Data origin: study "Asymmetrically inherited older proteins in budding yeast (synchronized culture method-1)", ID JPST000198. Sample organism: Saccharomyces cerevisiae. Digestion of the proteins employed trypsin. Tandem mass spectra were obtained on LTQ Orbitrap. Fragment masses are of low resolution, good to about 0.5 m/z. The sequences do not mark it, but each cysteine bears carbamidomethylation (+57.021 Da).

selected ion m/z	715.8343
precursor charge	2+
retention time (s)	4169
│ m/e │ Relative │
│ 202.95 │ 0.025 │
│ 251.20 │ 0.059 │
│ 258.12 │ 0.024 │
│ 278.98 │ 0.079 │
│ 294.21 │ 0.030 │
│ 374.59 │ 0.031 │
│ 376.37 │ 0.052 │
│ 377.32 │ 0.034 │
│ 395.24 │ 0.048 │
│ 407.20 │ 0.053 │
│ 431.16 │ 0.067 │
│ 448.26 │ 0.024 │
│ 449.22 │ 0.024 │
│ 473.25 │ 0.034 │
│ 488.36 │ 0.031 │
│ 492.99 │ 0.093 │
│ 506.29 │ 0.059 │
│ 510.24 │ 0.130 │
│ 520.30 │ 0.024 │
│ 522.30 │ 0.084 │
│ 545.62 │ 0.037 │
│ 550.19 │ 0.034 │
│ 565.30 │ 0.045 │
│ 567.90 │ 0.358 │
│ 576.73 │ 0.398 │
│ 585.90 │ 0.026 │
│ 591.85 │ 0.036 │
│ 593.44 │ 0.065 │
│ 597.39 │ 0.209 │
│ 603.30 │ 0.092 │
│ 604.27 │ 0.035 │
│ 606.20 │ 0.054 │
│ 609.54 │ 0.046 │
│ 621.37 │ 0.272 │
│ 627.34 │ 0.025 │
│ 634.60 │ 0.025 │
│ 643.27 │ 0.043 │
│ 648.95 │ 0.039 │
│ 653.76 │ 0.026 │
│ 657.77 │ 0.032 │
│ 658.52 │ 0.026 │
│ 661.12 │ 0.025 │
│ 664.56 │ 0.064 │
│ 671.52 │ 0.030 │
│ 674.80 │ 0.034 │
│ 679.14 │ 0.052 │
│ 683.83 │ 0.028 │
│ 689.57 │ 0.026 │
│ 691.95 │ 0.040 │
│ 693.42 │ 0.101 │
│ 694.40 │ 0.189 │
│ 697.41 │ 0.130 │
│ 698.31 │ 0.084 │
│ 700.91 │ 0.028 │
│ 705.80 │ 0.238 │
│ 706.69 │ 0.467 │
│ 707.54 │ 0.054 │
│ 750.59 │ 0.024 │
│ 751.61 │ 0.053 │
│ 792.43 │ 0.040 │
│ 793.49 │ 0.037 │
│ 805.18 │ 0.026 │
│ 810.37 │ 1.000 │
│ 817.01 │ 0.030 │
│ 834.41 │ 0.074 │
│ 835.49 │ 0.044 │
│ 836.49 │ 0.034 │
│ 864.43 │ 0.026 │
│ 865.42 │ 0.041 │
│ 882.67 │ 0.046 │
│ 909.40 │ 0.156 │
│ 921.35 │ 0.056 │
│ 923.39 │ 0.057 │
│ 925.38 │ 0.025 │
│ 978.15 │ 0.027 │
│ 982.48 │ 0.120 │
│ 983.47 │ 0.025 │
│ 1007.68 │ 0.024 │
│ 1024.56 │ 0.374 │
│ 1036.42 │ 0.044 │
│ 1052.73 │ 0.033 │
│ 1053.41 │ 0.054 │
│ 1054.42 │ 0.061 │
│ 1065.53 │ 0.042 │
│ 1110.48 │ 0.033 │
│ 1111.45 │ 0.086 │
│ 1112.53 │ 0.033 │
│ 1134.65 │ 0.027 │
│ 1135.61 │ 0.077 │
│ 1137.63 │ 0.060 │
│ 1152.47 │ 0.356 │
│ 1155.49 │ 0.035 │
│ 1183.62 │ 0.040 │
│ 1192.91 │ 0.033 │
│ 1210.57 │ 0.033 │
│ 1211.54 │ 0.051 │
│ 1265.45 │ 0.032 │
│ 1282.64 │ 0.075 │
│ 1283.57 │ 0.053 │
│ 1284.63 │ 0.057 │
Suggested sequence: FMQDVVNSDTFK, probability 99%
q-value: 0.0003; Organism: Saccharomyces cerevisiae
Peak assignments: y7 = 810.37; p-H2O^2+ = 706.69; y10^2+ = 576.73; y9 = 1024.56; y10-H2O^2+ = 567.90; y10 = 1152.47; b5 = 621.37; y5 = 597.39; y6-NH3 = 694.40; y8 = 909.40; y4 = 510.24; y6-H2O = 693.42; b5-H2O = 603.30; b4 = 522.30; b2 = 278.98; b7 = 834.41; b10 = 1137.63; a2 = 251.20; b11 = 1284.63; b8 = 921.35; b3 = 407.20; y3 = 395.24; b9 = 1036.42; b7 isotope = 835.49; y7-H2O = 792.43; y2 = 294.21; y10-H2O = 1134.65